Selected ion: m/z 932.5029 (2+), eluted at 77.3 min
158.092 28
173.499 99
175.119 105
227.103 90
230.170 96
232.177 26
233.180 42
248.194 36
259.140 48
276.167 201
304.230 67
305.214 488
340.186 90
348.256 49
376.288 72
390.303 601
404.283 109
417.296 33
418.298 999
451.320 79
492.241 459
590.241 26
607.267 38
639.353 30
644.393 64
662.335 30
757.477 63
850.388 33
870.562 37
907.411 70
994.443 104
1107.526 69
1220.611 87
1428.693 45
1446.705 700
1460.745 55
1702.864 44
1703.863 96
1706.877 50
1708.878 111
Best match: (tmtpro)-IPELLSGGSVDSETR [0.99]
Modified residues: a TMTpro tag on the N-terminus | Theoretical neutral mass: 1862.9910 Da | Mass error: +0.1 ppm | Share of listed intensity explained: 80% | Backbone bonds with an ion: 10 of 14 | Species: Rattus norvegicus | Measured neutral mass: 1862.991 Da | Residues whose order the peaks leave open: P2-E3, G8-V10, S12-E13
Labelled peaks:
158.092 28 y1-NH3
173.499 99 ?
175.119 105 y1
227.103 90 internal PE
230.170 96 ?
232.177 26 ?
233.180 42 ?
248.194 36 ?
259.140 48 y2-NH3
276.167 201 y2
304.230 67 ?
305.214 488 cleaved tag
340.186 90 internal PEL
348.256 49 ?
376.288 72 ?
390.303 601 a1
404.283 109 ?
417.296 33 ?
418.298 999 b1
451.320 79 ?
492.241 459 y4
590.241 26 y5-NH3
607.267 38 y5
639.353 30 ?
644.393 64 b3
662.335 30 ?
757.477 63 b4
850.388 33 y8
870.562 37 b5
907.411 70 y9
994.443 104 y10
1107.526 69 y11
1220.611 87 y12
1428.693 45 y14-H2O
1446.705 700 y14
1460.745 55 ?
1702.864 44 ?
1703.863 96 ?
1706.877 50 ?
1708.878 111 ?

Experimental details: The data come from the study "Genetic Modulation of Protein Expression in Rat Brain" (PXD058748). The sample derives from Rattus norvegicus. Sample conditions: material: whole brain. The proteins were cleaved with trypsin. Which instrument and fragmentation? Orbitrap Fusion and HCD.